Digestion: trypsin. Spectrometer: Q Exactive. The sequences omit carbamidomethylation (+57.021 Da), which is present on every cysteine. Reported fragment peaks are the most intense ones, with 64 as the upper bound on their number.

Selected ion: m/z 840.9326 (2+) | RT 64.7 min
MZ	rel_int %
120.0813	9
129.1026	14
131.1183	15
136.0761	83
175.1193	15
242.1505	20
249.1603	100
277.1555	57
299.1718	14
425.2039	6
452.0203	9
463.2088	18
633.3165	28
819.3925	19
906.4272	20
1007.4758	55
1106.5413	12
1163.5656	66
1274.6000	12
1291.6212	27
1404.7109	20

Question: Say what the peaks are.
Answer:
| m/z | ion |
|---|---|
| 175.1193 | y1 |
| 463.2088 | y4 |
| 633.3165 | y6 |
| 819.3925 | y7 |
| 906.4272 | y8 |
| 1007.4758 | y9 |
| 1106.5413 | y10 |
| 1163.5656 | y11 |
| 1291.6212 | y12 |
| 1404.7109 | y13 |
| 277.1555 | b2 |
| 1274.6000 | y12-NH3 |
| 249.1603 | a2 |
| 242.1505 | int(LQ) |
| 299.1718 | int(LQG) |
| 136.0761 | immonium Y |

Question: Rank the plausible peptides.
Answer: YILQGVTSWGLGCAR, probability 0.99

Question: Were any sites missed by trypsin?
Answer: None.

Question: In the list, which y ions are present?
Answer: y1, y4, y6, y7, y8, y9, y10, y11, y12 and y13.